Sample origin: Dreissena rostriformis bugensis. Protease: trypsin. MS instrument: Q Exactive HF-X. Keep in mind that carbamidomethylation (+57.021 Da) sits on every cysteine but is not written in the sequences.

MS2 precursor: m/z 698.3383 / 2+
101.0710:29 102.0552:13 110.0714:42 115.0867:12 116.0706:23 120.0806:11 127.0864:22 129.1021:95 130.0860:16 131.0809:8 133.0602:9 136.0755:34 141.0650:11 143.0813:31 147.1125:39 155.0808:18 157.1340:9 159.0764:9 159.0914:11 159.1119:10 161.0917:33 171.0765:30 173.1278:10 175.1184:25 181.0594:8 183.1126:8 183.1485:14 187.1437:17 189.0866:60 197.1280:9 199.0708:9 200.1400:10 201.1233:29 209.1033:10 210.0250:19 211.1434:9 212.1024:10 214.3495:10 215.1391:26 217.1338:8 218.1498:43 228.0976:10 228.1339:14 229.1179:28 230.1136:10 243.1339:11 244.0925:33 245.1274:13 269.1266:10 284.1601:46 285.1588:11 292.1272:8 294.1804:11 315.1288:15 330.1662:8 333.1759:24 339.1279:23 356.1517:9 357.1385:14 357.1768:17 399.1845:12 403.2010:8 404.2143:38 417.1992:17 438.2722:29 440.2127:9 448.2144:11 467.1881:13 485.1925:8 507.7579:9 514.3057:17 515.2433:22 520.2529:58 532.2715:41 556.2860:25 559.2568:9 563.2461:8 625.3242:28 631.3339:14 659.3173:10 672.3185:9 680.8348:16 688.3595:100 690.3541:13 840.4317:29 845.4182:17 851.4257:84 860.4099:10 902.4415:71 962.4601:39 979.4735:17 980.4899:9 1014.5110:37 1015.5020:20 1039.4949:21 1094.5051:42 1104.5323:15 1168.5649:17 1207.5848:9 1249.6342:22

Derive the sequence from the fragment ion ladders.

The neutral mass of the precursor (m/z 698.3383, 2+) is 1394.662 Da.

y series from the C-terminal end, starting value H2O + H+ (19.018):
y1 147.1125: +128.0947 = K
y2 218.1498: +71.0373 = A
y3 333.1759: +115.0261 = D
y4 404.2143: +71.0384 = A
y5 532.2715: +128.0572 = Q
y6 631.3339: +99.0624 = V
y7 688.3595: +57.0256 = G
y8 851.4257: +163.0662 = Y
y9 979.4735: +128.0478 = Q
y10 1094.5051: +115.0316 = D
y11 1207.5848: +113.0797 = L/I
MH+ - last y ion: 188.08 = a gap that could be S + T

Beginning at a proton (1.007), read the b ions from the N-terminus:
b2 189.0866: +188.0793 = a gap that could be G + M, or S + T
b4 417.1992: +228.1126 = a gap that could be D + L/I, or E + V, or M + P

These singly charged ions give only part of the sequence: (188.0793 Da)LDQYGVQADAK. L is written for L/I.

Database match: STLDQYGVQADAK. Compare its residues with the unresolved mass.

ST weighs 188.080, for the gap of 188.0793.
Peptide mass: 1394.668 Da (calculated).

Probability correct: 0.99
Assigned peaks: 101.0710 is Q immonium; 129.1021 is y1-H2O; 130.0860 is y1-NH3; 136.0755 is Y immonium; 147.1125 is y1; 161.0917 is a2; 171.0765 is b2-H2O; 189.0866 is b2; 200.1400 is y2-H2O; 201.1233 is y2-NH3; 218.1498 is y2; 284.1601 is b3-H2O; 315.1288 is internal-QAD; 330.1662 is internal-TLD; 333.1759 is y3; 357.1768 is internal-LDQ; 399.1845 is b4-H2O; 404.2143 is y4; 417.1992 is b4; 448.2144 is internal-QYGV; 515.2433 is y5-NH3; 532.2715 is y5; 631.3339 is y6; 688.3595 is y7; 851.4257 is y8; 962.4601 is y9-NH3; 979.4735 is y9; 1094.5051 is y10; 1207.5848 is y11